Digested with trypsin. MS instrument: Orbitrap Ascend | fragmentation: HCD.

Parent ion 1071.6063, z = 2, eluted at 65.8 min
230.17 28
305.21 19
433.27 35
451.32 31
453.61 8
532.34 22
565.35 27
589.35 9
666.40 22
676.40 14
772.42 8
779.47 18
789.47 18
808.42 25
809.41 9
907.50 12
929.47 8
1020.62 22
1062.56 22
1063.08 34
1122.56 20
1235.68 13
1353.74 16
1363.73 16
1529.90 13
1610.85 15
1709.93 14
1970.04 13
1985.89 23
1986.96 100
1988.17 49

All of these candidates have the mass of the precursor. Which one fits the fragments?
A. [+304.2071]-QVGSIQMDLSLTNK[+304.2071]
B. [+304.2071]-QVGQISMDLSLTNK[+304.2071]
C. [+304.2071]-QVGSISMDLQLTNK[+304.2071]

It's C: [+304.2071]-QVGSISMDLQLTNK[+304.2071].

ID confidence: fairly high, 90%
Fragment annotation:
b1 433.27
y1 451.32
b2 532.34
b4 676.40
b5 789.47
y6 1020.62
prec-17^2+ 1063.08
b8 1122.56
b9 1235.68
y9 1353.74
b10 1363.73
y12 1610.85
y13 1709.93